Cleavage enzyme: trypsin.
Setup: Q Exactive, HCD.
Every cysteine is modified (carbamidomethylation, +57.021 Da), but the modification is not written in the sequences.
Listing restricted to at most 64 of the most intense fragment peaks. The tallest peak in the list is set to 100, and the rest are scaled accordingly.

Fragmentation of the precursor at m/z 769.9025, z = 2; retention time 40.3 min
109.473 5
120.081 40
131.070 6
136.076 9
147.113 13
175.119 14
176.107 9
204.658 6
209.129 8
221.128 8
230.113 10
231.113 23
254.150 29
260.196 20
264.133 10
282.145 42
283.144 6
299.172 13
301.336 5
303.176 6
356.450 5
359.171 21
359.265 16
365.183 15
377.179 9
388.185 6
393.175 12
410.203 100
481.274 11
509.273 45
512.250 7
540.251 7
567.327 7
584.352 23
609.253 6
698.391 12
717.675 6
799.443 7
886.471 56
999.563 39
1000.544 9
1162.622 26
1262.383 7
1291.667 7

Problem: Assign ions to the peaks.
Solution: 175.12 -> y1, 303.18 -> y2, 584.35 -> y5, 698.39 -> y6, 799.44 -> y7, 886.47 -> y8, 999.56 -> y9, 1162.62 -> y10, 377.18 -> b3, 540.25 -> b4, 567.33 -> y5-NH3, 231.11 -> b2-H2O, 359.17 -> b3-H2O, 221.13 -> a2, 512.25 -> a4, 230.11 -> int. TQ, 393.18 -> int. TQY, 120.08 -> immonium F, 136.08 -> immonium Y

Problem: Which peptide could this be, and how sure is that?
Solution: FTQYLSTNPALQR
Assignment confidence: high

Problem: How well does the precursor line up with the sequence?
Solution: Using the theoretical m/z of 769.9017, one obtains an error of +1.0 ppm.

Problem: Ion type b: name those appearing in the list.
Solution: b3 and b4.

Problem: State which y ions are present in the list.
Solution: y1, y2, y5, y6, y7, y8, y9 and y10.

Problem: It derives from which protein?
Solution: LINE-1 retrotransposable element ORF1 protein (Lire1, P11260), residues 325 to 337; the same sequence is also encoded elsewhere (other genes: 5).